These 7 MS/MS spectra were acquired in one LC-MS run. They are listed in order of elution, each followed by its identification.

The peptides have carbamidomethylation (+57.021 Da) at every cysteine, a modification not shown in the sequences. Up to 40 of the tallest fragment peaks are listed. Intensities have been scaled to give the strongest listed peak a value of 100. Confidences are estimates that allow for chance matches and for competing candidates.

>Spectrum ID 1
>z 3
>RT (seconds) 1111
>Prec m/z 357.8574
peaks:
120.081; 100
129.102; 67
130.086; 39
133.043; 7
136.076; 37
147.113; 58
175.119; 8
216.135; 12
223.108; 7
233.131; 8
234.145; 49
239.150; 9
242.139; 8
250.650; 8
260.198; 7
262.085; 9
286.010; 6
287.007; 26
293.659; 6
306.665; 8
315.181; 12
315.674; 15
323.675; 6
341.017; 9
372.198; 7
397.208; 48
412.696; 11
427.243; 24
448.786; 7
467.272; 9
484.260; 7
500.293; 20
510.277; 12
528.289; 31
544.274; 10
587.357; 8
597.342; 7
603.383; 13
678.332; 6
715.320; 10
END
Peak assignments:
120.081	b2-NH3 2+
129.102	y1-H2O
147.113	y1
234.145	y2
397.208	y3
130.086	y1-NH3
136.076	imm(Y)
528.289	b5
427.243	b4
500.293	a5
510.277	b5-H2O
216.135	y2-H2O
544.274	y4
239.150	b2-NH3
Proposed sequence: VRGNTFYSK, 99%

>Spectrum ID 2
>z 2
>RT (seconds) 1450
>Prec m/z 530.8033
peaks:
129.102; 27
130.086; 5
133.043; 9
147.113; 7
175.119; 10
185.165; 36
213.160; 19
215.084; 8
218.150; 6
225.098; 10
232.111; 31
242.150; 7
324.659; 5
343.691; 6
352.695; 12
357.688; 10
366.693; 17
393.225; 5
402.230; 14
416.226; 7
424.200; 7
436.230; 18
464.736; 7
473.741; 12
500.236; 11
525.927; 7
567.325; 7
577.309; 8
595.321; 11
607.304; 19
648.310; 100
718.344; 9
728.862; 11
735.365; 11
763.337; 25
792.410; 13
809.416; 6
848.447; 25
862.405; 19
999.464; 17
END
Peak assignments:
185.165	a2
129.102	y1-H2O
848.447	y8
213.160	b2
607.304	y6
735.365	y7
147.113	y1
130.086	y1-NH3
Proposed sequence: LVLQSSTQGK, 90%

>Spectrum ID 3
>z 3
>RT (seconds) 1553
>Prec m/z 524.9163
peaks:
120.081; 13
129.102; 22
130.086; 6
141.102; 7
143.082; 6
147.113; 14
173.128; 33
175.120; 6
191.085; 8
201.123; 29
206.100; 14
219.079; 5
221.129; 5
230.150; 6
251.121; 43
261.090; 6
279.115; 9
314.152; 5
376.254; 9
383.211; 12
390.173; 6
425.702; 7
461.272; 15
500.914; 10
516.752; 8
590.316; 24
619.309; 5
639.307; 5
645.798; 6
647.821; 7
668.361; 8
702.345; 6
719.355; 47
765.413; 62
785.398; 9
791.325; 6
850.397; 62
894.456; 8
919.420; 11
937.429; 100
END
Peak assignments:
765.413	y6
251.121	a2
129.102	y1-H2O
147.113	y1
120.081	imm(F)
383.211	y6 2+
279.115	b2
376.254	y3
894.456	y7
668.361	y5
647.821	y11 2+
130.086	y1-NH3
639.307	y11-NH3 2+
619.309	internal-PYETK
Proposed sequence: MFTGNQEPYETKK, 99%
Another precursor seems to contribute: ISMEESQVK (2+), giving b2 201.123, y4 461.272, y5 590.316, y6 719.355, y7 850.397, y8 937.429

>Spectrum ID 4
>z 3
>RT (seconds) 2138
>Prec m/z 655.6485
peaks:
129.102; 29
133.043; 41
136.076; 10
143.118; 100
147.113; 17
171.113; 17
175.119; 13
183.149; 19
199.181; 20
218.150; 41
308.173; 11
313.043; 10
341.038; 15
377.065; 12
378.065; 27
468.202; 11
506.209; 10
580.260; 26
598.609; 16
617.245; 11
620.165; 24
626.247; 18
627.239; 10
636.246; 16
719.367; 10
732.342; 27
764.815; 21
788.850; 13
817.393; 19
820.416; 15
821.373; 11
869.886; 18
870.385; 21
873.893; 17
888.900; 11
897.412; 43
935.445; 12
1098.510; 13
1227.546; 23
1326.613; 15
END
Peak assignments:
143.118	a2
897.412	y15 2+
218.150	y2
133.043	imm(C(cam))
129.102	y1-H2O
732.342	y12 2+
1227.546	y10
817.393	y14 2+
147.113	y1
873.893	b15 2+
171.113	b2
598.609	y15 3+
1326.613	y11
820.416	y7
1098.510	y9
935.445	y8
468.202	internal-CGLH
888.900	y15-NH3 2+
308.173	internal-GLH
719.367	y6
136.076	imm(Y)
Proposed sequence: GLCGLHVEYDTTERDAK via the M+1 peak, 90%

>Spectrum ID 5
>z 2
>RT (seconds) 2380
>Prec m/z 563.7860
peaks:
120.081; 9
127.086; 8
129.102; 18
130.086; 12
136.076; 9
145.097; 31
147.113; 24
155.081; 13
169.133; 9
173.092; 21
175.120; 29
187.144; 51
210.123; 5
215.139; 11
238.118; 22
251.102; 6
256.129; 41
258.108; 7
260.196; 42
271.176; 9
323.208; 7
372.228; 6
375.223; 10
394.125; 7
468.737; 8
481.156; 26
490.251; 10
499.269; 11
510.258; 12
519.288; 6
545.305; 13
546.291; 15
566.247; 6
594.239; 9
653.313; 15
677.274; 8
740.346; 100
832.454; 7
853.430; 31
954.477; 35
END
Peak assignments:
740.346	y6
187.144	internal-TI-CO
260.196	y2
256.129	b3-H2O
954.477	y8
853.430	y7
145.097	a2
481.156	internal-SYDD
147.113	y1
173.092	b2
129.102	y1-H2O
653.313	y5
155.081	b2-H2O
130.086	y1-NH3
215.139	internal-TI
490.251	y4
375.223	y3
136.076	imm(Y)
468.737	y8-H2O 2+
394.125	internal-YDD
251.102	internal-SY
Proposed sequence: ATTISYDDIK, 99%

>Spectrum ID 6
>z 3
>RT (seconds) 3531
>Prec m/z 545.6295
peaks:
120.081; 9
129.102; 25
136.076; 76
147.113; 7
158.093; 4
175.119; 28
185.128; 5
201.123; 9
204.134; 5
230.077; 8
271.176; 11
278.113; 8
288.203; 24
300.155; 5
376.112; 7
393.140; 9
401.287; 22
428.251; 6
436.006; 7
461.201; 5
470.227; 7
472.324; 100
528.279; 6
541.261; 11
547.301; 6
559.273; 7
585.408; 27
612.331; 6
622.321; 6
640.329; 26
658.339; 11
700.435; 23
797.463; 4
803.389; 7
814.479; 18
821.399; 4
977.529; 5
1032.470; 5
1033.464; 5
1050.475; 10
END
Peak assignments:
472.324	y4
136.076	imm(Y)
175.119	y1
585.408	y5
640.329	b6-H2O
288.203	y2
700.435	y6
401.287	y3
814.479	y7
541.261	b5-H2O
658.339	b6
271.176	y2-NH3
1050.475	b9
393.140	internal-YND
278.113	internal-YN
230.077	internal-ND
559.273	b5
470.227	b4-H2O
803.389	b7-H2O
428.251	internal-KEAV
1032.470	b9-H2O
185.128	internal-IA
300.155	internal-EAV
821.399	b7
158.093	y1-NH3
Proposed sequence: ETKEAVYNDIALLR, 99%

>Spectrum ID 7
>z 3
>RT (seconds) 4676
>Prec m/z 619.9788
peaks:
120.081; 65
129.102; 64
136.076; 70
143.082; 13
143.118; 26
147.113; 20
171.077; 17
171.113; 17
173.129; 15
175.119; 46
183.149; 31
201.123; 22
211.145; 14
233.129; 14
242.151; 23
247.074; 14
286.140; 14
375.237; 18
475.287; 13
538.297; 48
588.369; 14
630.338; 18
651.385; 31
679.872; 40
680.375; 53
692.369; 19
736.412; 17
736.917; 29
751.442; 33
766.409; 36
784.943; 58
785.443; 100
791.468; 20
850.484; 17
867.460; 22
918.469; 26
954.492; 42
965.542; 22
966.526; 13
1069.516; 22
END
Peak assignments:
136.076	imm(Y)
120.081	imm(F)
538.297	y4
175.119	y1
954.492	y8
766.409	y6
651.385	y5
242.151	b2
867.460	y7
375.237	y3
286.140	internal-DGL
Proposed sequence: LQEFTDGLSTDIYTVR, 99%

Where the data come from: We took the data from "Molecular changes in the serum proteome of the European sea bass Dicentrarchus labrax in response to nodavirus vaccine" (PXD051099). The sample originates from Dicentrarchus labrax. Experimental condition: material: blood serum. The digest was prepared with trypsin. Instrument | Orbitrap Exploris 480.